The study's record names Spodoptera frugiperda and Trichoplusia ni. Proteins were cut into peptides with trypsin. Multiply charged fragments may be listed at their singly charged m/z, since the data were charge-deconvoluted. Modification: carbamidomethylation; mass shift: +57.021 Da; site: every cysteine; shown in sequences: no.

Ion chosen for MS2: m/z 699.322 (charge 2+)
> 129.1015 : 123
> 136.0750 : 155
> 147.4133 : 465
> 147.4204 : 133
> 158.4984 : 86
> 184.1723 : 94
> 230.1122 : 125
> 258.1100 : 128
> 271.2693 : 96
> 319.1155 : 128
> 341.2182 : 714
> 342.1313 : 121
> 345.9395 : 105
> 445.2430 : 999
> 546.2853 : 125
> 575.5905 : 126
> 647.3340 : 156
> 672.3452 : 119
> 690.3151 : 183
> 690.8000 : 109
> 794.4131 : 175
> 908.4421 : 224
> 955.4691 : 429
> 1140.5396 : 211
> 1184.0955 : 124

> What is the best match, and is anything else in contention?
QETMNFTTPSNK - 99%

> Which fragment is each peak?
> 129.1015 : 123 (y1-H2O)
> 136.0750 : 155 (none)
> 147.4133 : 465 (none)
> 147.4204 : 133 (none)
> 158.4984 : 86 (none)
> 184.1723 : 94 (none)
> 230.1122 : 125 (a2)
> 258.1100 : 128 (b2)
> 271.2693 : 96 (none)
> 319.1155 : 128 (none)
> 341.2182 : 714 (none)
> 342.1313 : 121 (b3-NH3)
> 345.9395 : 105 (none)
> 445.2430 : 999 (y4)
> 546.2853 : 125 (y5)
> 575.5905 : 126 (none)
> 647.3340 : 156 (y6)
> 672.3452 : 119 (none)
> 690.3151 : 183 (p-H2O++)
> 690.8000 : 109 (p-NH3++)
> 794.4131 : 175 (y7)
> 908.4421 : 224 (y8)
> 955.4691 : 429 (none)
> 1140.5396 : 211 (y10)
> 1184.0955 : 124 (none)

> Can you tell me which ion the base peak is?
The ion at m/z 445.2430 is y4, corresponding to the last 4 residues (PSNK), charge 1+.

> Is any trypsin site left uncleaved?
Zero missed sites.

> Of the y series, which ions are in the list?
y4, y5, y6, y7, y8 and y10.